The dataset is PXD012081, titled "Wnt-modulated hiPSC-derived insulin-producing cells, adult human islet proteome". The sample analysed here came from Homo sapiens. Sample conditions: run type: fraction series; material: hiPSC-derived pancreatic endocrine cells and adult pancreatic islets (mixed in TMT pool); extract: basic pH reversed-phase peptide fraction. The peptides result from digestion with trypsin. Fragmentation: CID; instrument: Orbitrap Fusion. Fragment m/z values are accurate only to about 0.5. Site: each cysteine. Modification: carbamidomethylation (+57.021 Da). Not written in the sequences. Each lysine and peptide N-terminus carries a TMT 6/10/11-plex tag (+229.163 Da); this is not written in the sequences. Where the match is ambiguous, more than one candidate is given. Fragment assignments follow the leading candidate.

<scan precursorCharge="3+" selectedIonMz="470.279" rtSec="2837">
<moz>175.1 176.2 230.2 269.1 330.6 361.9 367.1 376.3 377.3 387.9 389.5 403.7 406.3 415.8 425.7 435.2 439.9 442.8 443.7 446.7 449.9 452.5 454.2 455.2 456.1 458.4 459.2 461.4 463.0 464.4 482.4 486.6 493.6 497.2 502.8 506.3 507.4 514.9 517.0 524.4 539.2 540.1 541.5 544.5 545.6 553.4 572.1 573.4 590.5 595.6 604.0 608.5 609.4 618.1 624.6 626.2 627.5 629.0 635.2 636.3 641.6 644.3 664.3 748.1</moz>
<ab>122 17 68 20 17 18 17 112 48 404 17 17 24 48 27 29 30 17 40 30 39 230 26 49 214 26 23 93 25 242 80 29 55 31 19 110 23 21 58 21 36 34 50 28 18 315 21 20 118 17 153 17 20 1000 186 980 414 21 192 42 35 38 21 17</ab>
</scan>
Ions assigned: {"y1 +R": 175.1, "y4 2+ +IKE": 387.9, "y5 2+ +E": 452.5, "y6 2+ +E": 517.0, "b2 +FE": 506.3, "b3 +E": 635.2, "b5 2+ +IK": 553.4, "b6 2+ +E": 618.1, "prec-H2O 3+": 464.4, "b2 isotope": 507.4, "b3 isotope": 636.3}
Call: FEEIKER
Probability correct: 98%
Formula: C58[13C]8H107N13[15N]2O18
Intensity explained: 43%
Bond coverage: 5 of 6